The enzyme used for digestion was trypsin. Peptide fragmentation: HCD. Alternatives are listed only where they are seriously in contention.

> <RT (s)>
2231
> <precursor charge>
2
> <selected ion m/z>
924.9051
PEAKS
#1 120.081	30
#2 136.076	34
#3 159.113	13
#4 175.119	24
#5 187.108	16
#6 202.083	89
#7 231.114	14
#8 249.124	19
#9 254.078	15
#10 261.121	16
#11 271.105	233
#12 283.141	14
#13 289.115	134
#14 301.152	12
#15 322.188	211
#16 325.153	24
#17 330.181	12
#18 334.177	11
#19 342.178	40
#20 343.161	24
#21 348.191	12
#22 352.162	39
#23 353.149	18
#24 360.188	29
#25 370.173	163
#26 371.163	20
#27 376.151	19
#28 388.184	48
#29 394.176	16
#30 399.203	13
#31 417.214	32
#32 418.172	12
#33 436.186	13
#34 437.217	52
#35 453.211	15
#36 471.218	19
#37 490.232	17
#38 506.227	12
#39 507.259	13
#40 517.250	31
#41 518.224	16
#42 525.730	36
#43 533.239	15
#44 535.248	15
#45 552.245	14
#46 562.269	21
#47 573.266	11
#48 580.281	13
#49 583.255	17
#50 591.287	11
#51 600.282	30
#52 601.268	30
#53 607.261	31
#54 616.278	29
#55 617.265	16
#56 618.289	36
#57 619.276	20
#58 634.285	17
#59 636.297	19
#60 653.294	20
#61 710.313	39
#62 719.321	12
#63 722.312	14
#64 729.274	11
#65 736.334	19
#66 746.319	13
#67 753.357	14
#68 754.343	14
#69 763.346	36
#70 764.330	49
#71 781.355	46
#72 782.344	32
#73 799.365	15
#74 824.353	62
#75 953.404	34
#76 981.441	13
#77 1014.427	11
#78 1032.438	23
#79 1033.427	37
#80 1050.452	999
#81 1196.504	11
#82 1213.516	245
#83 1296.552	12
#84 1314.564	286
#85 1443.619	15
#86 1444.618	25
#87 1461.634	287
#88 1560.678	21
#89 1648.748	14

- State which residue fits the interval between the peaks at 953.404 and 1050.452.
  The gap equals 97.048 and corresponds to proline (P), which has a residue mass of 97.053.

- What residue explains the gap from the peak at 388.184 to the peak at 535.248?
  A gap of 147.064 fits phenylalanine (F), residue mass 147.068.

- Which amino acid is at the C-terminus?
  Arginine, i.e. R.

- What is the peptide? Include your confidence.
  SNSVFTYPENGTDDFR (prob. 99%)

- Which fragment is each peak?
  175.119 (y1), 322.188 (y2), 437.217 (y3), 552.245 (y4), 653.294 (y5), 710.313 (y6), 824.353 (y7), 953.404 (y8), 1050.452 (y9), 525.730 (y9++), 1213.516 (y10), 607.261 (y10++), 1314.564 (y11), 1461.634 (y12), 202.083 (b2), 289.115 (b3), 388.184 (b4), 535.248 (b5), 636.297 (b6), 799.365 (b7), 1032.438 (y9-H2O), 1033.427 (y9-NH3), 1296.552 (y11-H2O), 1443.619 (y12-H2O), 1444.618 (y12-NH3), 722.312 (y12-H2O++), 271.105 (b3-H2O), 370.173 (b4-H2O), 518.224 (b5-NH3), 618.289 (b6-H2O), 619.276 (b6-NH3), 781.355 (b7-H2O), 782.344 (b7-NH3), 261.121 (a3), 360.188 (a4), 507.259 (a5), 159.113 (int(SV-CO)), 187.108 (int(SV)), 231.114 (int(FT-H2O)), 249.124 (int(FT)), 283.141 (int(NSV-H2O)), 301.152 (int(NSV)), 330.181 (int(VFT-H2O)), 334.177 (int(SVF)), 348.191 (int(VFT)), 120.081 (Imm-F), 136.076 (Imm-Y)

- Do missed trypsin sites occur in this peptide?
  Missed sites: 0.